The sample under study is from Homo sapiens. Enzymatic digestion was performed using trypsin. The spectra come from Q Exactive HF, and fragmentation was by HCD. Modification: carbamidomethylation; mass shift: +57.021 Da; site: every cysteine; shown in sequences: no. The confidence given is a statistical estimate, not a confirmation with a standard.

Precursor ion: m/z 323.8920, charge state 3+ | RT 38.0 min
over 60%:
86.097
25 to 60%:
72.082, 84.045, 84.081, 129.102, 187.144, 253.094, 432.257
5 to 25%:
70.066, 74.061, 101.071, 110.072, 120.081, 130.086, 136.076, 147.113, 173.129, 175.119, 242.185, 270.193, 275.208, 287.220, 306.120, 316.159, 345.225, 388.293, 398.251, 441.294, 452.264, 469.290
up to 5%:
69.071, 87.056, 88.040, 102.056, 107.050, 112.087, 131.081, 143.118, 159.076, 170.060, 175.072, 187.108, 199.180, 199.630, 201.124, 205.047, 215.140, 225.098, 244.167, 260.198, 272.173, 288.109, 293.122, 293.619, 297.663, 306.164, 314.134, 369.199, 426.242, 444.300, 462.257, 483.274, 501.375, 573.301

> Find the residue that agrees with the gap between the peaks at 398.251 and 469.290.
Delta = 71.039; match: alanine (A) (residue mass 71.037).

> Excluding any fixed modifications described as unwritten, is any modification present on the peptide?
No modifications to list.

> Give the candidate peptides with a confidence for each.
RLQAIIKK
Chance of being right: 99%
Could also be: nothing close

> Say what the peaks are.
L/I immonium: 86.097
y1-H2O+: 129.102
K-NH3 immonium: 84.081
Q-NH3 immonium: 84.045
y1+: 147.113
b4+: 469.290
y1++: 74.061
y1-NH3+: 130.086
Q immonium: 101.071
b2+: 270.193
y3+: 388.293
b3+: 398.251
y2+: 275.208
a4+: 441.294
b4-NH3+: 452.264
y4+: 501.375
b3++: 199.630
R-NH3 immonium: 112.087

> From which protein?
Reticulocalbin-2 (RCN2, Q14257), residues 65 to 72.